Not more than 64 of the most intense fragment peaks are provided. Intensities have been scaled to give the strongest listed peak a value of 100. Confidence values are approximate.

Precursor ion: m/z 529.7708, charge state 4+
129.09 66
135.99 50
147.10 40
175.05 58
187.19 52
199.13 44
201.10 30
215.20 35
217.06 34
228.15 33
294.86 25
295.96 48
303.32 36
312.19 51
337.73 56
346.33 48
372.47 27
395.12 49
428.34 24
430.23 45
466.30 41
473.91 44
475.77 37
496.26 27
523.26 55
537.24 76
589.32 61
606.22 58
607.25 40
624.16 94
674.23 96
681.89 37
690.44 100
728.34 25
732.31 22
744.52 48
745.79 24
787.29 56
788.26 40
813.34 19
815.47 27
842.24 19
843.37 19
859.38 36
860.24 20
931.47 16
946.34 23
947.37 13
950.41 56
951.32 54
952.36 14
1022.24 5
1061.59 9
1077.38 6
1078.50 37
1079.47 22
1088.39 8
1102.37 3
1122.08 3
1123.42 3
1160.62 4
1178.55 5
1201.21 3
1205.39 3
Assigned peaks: {"175.05": "y1", "537.24": "y4", "674.23": "y5", "337.73": "y5++", "787.29": "y6", "950.41": "y7", "475.77": "y7++", "1078.50": "y8", "589.32": "y9++", "690.44": "y11++", "295.96": "b3", "395.12": "b4", "523.26": "b5", "624.16": "b6", "1160.62": "y9-NH3", "606.22": "b6-H2O", "135.99": "imm Y", "1079.47": "y8 13C"}
Top hit: TGHVQTISDVQYLHSFQR [very strong, 99%]
Chemical formula: C93H142N28O29; Monoisotopic mass: 2115.0498 Da; Matched intensity: 45%; Backbone bonds with an ion: 12 of 17; Precursor neutral mass: 2115.054 Da; Order not fixed by the main ion series: T1-H3, S8-D9, S15-Q17

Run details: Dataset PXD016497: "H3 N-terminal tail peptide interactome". The sample was prepared from Xenopus laevis. Sample conditions: material: egg extract; extract: biotinylated H3.3 N-terminal tail peptide pull-down, streptavidin beads. Protease: trypsin. Tandem mass spectra were obtained on Orbitrap Fusion by means of HCD fragmentation. Expect fragment mass errors of up to 0.5 m/z.